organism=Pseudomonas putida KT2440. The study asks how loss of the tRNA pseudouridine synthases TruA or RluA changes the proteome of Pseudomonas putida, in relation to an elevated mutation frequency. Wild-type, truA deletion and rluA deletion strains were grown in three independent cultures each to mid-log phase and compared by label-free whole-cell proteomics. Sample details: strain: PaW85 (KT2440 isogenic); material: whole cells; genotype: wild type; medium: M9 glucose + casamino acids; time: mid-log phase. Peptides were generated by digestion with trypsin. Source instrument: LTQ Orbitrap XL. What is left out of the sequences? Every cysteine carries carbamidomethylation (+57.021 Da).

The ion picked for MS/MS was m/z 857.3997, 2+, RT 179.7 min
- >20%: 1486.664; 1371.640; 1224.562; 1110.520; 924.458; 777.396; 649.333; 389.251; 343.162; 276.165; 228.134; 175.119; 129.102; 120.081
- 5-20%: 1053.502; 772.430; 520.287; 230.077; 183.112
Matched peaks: 1110.520 [y9] | 1224.562 [y10] | 924.458 [y7] | 343.162 [b3] | 175.119 [y1] | 777.396 [y6] | 228.134 [b2] | 1486.664 [y12] | 276.165 [y2] | 649.333 [y5] | 120.081 [imm. F] | 1371.640 [y11] | 389.251 [y3] | 1053.502 [y8] | 520.287 [y4] | 230.077 [ND internal]
Best hit: LNDFNGEFQEMITR
Probability: 99%
Runners-up: -
Molecular formula: C74H112N20O25S; Cleavages seen: 12 of 13; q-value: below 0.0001; Precursor neutral mass: 1712.785 Da; Stretches of unproven order: L1-N2